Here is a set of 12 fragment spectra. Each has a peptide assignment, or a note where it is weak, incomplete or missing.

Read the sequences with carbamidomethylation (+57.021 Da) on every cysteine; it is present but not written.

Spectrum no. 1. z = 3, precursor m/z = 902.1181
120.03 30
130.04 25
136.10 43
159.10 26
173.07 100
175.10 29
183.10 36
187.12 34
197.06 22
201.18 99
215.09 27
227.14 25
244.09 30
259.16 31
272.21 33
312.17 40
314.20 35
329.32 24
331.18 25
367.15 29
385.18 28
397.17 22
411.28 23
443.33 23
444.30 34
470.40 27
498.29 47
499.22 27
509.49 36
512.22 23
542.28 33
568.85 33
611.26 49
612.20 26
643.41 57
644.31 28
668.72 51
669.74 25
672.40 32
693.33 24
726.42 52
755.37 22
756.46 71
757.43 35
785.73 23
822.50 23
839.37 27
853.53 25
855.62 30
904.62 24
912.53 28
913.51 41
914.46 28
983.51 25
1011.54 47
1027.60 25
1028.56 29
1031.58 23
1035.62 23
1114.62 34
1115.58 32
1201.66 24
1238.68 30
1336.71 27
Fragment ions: 175.10 -> y1 +R, 272.21 -> y2 +P, 329.32 -> y3 +G, 443.33 -> y4 +N, 542.28 -> y5 +V, 643.41 -> y6 +T, 756.46 -> y7 +L, 855.62 -> y8 +V, 912.53 -> y9 +G, 1027.60 -> y10 +D, 1114.62 -> y11 +S, 1201.66 -> y12 +S, 397.17 -> b4, 611.26 -> b6 +VD, 411.28 -> b8++ +PL, 1035.62 -> b10 +TI, 839.37 -> b16++, 1031.58 -> b20++, 312.17 -> y3-NH3, 1238.68 -> y24-H2O++, 183.10 -> a2, 612.20 -> b6 isotope, 644.31 -> y6 isotope, 757.43 -> y7 isotope
Putative IDs:
1. IPADVDPLTITSS(ph)LSSDGVLTVNGPR (prob. 0.40)
2. IPADVDPLTITS(ph)SLSSDGVLTVNGPR (prob. 0.25)
3. IPADVDPLTITSSLS(ph)SDGVLTVNGPR (prob. 0.15)
4. IPADVDPLT(ph)ITSSLSSDGVLTVNGPR (prob. 0.10)
The doubt is over which residue is modified.

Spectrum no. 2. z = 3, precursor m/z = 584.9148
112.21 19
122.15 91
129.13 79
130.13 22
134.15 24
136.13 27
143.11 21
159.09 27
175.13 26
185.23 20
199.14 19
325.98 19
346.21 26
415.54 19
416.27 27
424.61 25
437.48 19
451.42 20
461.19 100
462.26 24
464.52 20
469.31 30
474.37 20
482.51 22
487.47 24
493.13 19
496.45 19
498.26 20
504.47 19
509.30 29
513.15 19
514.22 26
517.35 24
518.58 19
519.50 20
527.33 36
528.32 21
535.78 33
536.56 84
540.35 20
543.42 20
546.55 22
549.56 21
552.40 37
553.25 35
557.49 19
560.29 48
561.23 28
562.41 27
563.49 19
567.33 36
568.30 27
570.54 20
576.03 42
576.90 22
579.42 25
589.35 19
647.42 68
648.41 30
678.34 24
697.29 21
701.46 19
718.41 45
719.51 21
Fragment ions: 175.13 -> y1 +R, 346.21 -> y3 +GN, 461.19 -> y4 +D, 560.29 -> y5 +V, 647.42 -> y6 +S, 718.41 -> y7 +A, 416.27 -> b4, 678.34 -> b6-H2O, 469.31 -> b9-H3PO4++, 552.40 -> p-H3PO4+++, 462.26 -> y4 isotope, 648.41 -> y6 isotope, 719.51 -> y7 isotope
Putative IDs:
1. SRTAS(ph)LT(ph)SAASVDGNR (prob. 0.20)
2. S(ph)RTAS(ph)LTSAASVDGNR (prob. 0.15)
3. S(ph)RTASLT(ph)SAASVDGNR (prob. 0.15)
4. SRTAS(ph)LTS(ph)AASVDGNR (prob. 0.10)
The doubt is over which residue is modified.

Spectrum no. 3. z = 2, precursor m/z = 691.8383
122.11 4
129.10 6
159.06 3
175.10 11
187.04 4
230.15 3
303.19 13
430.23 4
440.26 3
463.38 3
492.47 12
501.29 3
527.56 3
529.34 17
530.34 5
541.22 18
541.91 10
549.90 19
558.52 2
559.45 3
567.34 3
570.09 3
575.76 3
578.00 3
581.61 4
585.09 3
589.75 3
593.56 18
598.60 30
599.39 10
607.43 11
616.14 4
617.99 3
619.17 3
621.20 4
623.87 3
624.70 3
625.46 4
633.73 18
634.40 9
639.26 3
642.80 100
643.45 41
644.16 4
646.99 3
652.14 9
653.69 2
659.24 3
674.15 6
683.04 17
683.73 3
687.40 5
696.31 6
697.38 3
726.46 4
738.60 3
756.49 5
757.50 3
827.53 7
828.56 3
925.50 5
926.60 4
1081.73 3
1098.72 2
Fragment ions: 175.10 -> y1 +R, 303.19 -> y2 +K, 529.34 -> y4 +PE, 696.31 -> y5 +S(ph), 925.50 -> y7 +TK, 463.38 -> y7++, 598.60 -> y10++ +DGV, 187.04 -> b2 +VS, 687.40 -> b7, 726.46 -> y6-H3PO4, 827.53 -> y7-H3PO4, 492.47 -> y9-H3PO4++, 1098.72 -> y10-H3PO4, 549.90 -> y10-H3PO4++, 593.56 -> y11-H3PO4++, 440.26 -> b5-H2O, 756.49 -> b8-H3PO4, 159.06 -> a2, 430.23 -> a5, 642.80 -> p-H3PO4++, 683.04 -> p-H2O++, 530.34 -> y4 isotope, 697.38 -> y5 isotope, 757.50 -> b8-H3PO4 isotope, 828.56 -> y7-H3PO4 isotope
Putative IDs:
1. VSDGVTKS(ph)PEKR (prob. 0.90)
Mods: phosphorylation on S8; Share of listed intensity explained: 57%; Order taken from the database: V1-S2, D3-V5, T6-K7, P9-E10

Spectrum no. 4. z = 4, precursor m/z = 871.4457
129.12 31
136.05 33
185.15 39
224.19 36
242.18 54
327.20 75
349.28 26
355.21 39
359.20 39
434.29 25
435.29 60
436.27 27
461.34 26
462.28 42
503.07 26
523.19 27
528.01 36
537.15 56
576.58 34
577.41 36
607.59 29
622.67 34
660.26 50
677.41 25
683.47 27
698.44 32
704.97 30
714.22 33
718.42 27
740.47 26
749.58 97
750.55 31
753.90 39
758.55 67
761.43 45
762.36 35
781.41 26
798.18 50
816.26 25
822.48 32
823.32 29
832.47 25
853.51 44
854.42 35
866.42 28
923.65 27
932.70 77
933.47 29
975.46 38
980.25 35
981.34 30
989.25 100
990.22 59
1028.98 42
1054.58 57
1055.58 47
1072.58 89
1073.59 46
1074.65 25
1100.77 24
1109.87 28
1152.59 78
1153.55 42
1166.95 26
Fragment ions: 359.20 -> y3 +PSR, 798.18 -> y7, 1152.59 -> y11, 698.44 -> b6, 866.42 -> b8 +PA, 607.59 -> b11++ +PHL, 758.55 -> b15++, 932.70 -> b19++, 989.25 -> b20++ +L, 740.47 -> b23+++ +PSG, 781.41 -> y7-NH3, 1054.58 -> y11-H3PO4, 704.97 -> y15-H3PO4++, 129.12 -> a1, 242.18 -> a2, 1100.77 -> b10 or b23-H2O++, 1109.87 -> b23++ or y34+++, 1153.55 -> y11 isotope
Putative IDs:
1. RLNNLSPAPHLASGSPPPGLPSGLPSGLQSGS(ph)PSR (prob. 0.30)
2. RLNNLSPAPHLASGSPPPGLPSGLPSGLQS(ph)GSPSR (prob. 0.20)
3. RLNNLSPAPHLASGS(ph)PPPGLPSGLPSGLQSGSPSR (prob. 0.15)
4. RLNNLSPAPHLAS(ph)GSPPPGLPSGLPSGLQSGSPSR (prob. 0.15)
The doubt is over which residue is modified.

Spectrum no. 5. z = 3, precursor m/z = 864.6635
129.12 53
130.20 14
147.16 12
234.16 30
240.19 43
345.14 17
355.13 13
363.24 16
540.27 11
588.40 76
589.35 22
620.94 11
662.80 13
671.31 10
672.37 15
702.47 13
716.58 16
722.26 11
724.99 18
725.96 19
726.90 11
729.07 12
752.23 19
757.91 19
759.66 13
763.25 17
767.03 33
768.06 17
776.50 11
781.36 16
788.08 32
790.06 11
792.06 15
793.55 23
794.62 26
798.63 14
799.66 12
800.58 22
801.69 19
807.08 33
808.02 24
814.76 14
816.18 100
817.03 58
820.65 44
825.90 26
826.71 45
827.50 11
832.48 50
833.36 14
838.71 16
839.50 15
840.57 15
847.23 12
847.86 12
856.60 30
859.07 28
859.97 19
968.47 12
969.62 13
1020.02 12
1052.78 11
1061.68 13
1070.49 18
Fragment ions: 147.16 -> y1 +K, 234.16 -> y2 +S, 363.24 -> y3 +E, 588.40 -> y5 +PQ, 968.47 -> y8 +ENH, 776.50 -> b7, 129.12 -> y1-H2O, 702.47 -> y12-H3PO4++, 767.03 -> y13-H3PO4++, 240.19 -> b2-H2O, 671.31 -> b6-H2O, 672.37 -> b6-NH3 or y17-H2O+++, 816.18 -> y13++ or b21+++, 832.48 -> p-H3PO4+++, 589.35 -> y5 isotope
Putative IDs:
1. EKSSQESGEET(ph)GS(ph)QENHPQESK (prob. 0.50)
2. EKS(ph)SQESGEET(ph)GSQENHPQESK (prob. 0.10)
3. EKSS(ph)QESGEET(ph)GSQENHPQESK (prob. 0.10)
4. EKSSQES(ph)GEET(ph)GSQENHPQESK (prob. 0.05)
The doubt is over which residue is modified.

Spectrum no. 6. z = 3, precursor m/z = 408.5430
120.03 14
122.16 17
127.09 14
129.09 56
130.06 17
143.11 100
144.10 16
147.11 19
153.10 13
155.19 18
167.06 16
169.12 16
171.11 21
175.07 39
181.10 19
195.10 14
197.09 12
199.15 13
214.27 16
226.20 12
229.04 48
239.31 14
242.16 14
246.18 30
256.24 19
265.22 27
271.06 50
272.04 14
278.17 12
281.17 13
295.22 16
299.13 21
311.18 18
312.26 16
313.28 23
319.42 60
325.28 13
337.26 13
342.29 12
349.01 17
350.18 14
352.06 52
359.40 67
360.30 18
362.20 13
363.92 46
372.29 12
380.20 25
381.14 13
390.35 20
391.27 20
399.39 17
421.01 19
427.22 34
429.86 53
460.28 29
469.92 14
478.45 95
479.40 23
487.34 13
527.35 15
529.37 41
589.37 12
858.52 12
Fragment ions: 175.07 -> y1 +R, 246.18 -> y2 +A, 359.40 -> y3 +L, 460.28 -> y4 +T, 527.35 -> y10++, 352.06 -> y10+++, 171.11 -> b2 +GL, 325.28 -> b4 +PG, 299.13 -> b7++ +SGK, 529.37 -> y5-H3PO4, 858.52 -> y9-H3PO4, 429.86 -> y9-H3PO4++, 153.10 -> b2-H2O, 143.11 -> a2, 319.42 -> y9+++ or y10-H3PO4+++, 478.45 -> y10-H3PO4++ or y9++, 360.30 -> y3 isotope
Putative IDs:
1. GLPGSGKS(ph)TLAR (prob. 0.70)
2. GLPGS(ph)GKSTLAR (prob. 0.25)
The doubt is over which residue is modified.

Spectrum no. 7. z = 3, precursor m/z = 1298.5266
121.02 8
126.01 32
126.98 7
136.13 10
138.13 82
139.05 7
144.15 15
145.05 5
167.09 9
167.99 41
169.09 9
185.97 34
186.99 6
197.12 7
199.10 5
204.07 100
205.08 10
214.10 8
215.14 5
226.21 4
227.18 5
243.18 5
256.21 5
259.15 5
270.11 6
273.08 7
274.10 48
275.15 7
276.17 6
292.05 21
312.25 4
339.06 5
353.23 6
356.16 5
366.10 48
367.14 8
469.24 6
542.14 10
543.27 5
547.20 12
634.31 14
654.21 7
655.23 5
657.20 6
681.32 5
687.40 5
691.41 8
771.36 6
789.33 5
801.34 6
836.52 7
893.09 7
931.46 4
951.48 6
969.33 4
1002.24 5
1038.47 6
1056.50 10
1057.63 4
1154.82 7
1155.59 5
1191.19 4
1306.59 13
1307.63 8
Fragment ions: -
Putative IDs: no peptide assigned

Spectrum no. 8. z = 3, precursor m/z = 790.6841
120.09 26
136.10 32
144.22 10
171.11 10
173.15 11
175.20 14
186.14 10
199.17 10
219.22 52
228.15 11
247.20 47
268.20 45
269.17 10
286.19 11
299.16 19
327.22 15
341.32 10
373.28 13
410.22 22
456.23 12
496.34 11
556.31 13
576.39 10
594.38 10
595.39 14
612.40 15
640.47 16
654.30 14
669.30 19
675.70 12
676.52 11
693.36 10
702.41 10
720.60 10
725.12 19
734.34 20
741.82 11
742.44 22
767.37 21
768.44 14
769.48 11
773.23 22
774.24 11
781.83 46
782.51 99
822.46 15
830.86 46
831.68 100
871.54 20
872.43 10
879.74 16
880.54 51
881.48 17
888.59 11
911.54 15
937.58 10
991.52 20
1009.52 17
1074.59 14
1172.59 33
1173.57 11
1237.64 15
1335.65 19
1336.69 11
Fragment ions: 175.20 -> y1 +R, 734.34 -> y7, 871.54 -> y8 +H, 831.68 -> y14++, 879.74 -> y15++ +P, 173.15 -> b2 +AT, 286.19 -> b3 +L, 612.40 -> b6 +LNV, 937.58 -> b9 +PDL, 373.28 -> y3-H2O, 782.51 -> y14-H3PO4++, 268.20 -> b3-H2O, 496.34 -> b5-NH3, 594.38 -> b6-H2O, 595.39 -> b6-NH3, 576.39 -> y5 or y10++, 872.43 -> y8 isotope
Putative IDs:
1. ATLLNVPDLS(ph)DS(ph)IHSANASER (prob. 0.95)
Mods: phosphorylation on S10 and phosphorylation on S12; Share of listed intensity explained: 33%; Order taken from the database: A1-T2, L4-V6, D8-L9, S10-I13, S15-E20

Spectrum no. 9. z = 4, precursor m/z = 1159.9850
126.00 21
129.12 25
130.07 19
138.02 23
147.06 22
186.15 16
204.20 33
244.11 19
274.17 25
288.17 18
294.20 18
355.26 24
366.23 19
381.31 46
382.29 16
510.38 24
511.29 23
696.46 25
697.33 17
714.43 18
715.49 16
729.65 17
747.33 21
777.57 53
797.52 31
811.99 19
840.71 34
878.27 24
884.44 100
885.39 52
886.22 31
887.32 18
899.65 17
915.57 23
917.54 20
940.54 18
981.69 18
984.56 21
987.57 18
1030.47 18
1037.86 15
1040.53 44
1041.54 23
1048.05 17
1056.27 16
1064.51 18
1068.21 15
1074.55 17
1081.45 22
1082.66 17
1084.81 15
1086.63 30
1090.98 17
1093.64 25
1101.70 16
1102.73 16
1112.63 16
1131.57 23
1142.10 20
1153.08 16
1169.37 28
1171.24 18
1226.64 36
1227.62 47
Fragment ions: -
Putative IDs: none found

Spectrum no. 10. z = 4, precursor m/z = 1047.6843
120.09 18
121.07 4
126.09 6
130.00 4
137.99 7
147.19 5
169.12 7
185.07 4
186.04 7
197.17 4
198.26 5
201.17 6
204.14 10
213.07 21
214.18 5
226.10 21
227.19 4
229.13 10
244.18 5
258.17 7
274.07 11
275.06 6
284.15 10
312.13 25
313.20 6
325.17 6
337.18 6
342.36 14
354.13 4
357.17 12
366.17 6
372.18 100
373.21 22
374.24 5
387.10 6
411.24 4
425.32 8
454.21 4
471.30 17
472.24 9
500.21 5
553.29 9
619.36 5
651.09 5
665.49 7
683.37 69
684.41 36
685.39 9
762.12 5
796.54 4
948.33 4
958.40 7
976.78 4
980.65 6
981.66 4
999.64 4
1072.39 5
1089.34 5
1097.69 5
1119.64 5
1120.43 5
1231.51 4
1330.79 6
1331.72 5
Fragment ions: -
Putative IDs: unidentified

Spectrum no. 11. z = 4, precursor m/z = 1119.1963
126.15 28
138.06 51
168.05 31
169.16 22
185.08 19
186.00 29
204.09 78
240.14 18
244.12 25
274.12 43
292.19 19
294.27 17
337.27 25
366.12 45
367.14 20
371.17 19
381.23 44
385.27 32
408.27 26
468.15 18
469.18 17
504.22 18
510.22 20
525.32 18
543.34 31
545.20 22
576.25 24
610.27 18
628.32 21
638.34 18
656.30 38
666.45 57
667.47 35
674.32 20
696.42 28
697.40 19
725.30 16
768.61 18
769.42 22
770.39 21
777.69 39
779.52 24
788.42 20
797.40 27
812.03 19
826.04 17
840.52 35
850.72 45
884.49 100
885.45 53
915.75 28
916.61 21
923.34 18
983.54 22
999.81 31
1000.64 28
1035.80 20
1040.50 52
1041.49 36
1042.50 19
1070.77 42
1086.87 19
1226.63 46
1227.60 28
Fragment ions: -
Putative IDs: none found

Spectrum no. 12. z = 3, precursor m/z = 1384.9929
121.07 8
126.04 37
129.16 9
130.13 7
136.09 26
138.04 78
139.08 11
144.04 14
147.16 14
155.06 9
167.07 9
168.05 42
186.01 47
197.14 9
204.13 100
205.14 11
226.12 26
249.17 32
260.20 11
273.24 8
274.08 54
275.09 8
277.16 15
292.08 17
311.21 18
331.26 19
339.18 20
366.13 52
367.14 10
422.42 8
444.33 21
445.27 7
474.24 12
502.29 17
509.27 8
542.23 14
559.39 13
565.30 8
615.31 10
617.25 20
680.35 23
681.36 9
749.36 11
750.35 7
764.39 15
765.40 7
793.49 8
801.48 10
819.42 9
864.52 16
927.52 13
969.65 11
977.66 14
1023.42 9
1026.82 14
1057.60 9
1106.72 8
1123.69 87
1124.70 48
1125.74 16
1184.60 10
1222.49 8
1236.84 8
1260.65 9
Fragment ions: -
Putative IDs: not identified

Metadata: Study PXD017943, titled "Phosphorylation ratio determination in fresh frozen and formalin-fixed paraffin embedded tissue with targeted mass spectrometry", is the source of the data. Species of origin: Homo sapiens. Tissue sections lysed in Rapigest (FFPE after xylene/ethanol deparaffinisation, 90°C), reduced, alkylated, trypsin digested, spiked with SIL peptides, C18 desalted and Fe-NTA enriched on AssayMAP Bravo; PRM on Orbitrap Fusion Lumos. The instrument in this experiment was Orbitrap Fusion Lumos. Fragment tolerance: 0.5 m/z.